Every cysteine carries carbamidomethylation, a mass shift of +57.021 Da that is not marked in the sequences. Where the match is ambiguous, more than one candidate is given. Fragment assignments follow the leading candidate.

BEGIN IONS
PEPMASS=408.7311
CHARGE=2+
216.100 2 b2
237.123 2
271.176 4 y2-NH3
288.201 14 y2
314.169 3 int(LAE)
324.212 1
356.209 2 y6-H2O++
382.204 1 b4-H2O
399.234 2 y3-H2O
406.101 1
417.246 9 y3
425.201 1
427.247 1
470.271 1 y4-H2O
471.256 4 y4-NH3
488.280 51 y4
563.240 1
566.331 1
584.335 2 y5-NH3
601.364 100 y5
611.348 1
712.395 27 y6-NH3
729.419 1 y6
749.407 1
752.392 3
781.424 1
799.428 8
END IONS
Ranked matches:
1) SQLAEIR (confidence 0.99)
PTMs: none | Chemical formula: C34H61N11O12 | Theoretical neutral mass: 815.4501 Da | Bond coverage: 5 of 6 | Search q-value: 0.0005 | Order not fixed by the main ion series: I6-R7

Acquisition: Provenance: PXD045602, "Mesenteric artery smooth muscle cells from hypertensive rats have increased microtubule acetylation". The sample derives from Rattus norvegicus. Digestion of the proteins employed trypsin. Measurements were performed with timsTOF Pro as the instrument. The peak lists were processed by MaxQuant, which moves fragments of known charge to their 1+ m/z.